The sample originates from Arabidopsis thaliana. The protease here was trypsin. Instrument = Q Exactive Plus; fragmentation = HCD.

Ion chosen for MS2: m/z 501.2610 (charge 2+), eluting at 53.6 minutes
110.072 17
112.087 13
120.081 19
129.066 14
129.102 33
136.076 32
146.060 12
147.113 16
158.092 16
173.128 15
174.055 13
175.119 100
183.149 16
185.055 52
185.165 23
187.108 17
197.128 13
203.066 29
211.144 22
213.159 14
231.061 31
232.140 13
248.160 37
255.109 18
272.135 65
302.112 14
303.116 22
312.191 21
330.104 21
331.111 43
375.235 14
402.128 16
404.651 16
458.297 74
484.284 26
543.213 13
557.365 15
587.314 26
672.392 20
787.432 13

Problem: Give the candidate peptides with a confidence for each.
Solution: DDVDVPLTK
Chance of being right: 99%

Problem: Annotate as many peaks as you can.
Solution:
  129.102 y1-H2O
  147.113 y1
  203.066 a2
  231.061 b2
  248.160 y2
  312.191 int(PLT)
  458.297 y4
  557.365 y5
  672.392 y6

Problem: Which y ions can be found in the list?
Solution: y1, y2, y4, y5 and y6.

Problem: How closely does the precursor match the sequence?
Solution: The calculated m/z is 501.2611, so the error is -0.2 ppm.